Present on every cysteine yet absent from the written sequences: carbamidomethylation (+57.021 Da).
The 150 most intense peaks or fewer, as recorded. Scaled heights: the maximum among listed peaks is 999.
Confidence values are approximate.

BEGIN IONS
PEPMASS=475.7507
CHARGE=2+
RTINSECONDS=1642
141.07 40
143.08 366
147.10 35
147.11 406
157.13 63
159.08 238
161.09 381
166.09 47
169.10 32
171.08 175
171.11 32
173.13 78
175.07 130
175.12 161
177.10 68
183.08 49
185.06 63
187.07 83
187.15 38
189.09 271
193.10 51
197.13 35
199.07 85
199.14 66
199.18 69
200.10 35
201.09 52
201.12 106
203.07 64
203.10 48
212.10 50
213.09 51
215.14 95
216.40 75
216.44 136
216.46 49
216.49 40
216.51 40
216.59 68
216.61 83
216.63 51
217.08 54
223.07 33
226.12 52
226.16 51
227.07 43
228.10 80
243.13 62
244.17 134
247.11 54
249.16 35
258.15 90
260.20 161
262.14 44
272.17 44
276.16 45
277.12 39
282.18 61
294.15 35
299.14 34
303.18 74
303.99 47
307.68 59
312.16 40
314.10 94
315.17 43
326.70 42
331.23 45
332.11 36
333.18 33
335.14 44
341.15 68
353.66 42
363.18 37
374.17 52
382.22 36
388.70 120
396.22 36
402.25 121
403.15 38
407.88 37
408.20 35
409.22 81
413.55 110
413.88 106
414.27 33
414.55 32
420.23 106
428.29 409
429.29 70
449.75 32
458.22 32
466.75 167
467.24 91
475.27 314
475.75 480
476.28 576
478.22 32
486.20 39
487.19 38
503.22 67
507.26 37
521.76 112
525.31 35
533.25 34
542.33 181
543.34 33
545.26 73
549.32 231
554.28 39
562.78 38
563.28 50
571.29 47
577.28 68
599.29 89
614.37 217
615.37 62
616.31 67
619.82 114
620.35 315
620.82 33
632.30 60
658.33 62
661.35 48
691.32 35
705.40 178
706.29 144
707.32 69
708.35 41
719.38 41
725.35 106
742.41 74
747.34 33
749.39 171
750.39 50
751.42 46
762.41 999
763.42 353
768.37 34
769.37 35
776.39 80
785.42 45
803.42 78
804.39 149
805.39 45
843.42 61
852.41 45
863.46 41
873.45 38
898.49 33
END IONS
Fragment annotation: 147.11 = y1 +K; 260.20 = y2 +L; 331.23 = y3 +A; 428.29 = y4 +P; 542.33 = y5 +N; 705.40 = y6 +Y; 762.41 = y7 +G; 863.46 = y8 +T; 189.09 = b2 +ST; 804.39 = b8; 171.08 = b2-H2O; 228.10 = b3-H2O; 161.09 = a2; 776.39 = a8; 466.75 = precursor-H2O++; 475.75 = precursor++; 282.18 = PAL internal; 335.14 = GYN internal; 396.22 = NPAL internal; 429.29 = y4 isotope; 543.34 = y5 isotope; 763.42 = y7 isotope; 805.39 = b8 isotope
Match: STGYNPALK
Match confidence: almost certain
Calculated monoisotopic mass: 949.4869 Da | Mass error: -0.1 ppm | Explained intensity: 34% | Backbone bonds with an ion: 8 of 8 | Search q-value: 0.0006 | Specificity: one end was not made by the enzyme

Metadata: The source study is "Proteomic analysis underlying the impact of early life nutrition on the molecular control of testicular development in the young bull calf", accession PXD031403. Sample from Bos taurus. Conditions of this sample: material: testes parenchyma. enzyme=trypsin. Instrument: Q Exactive, HCD.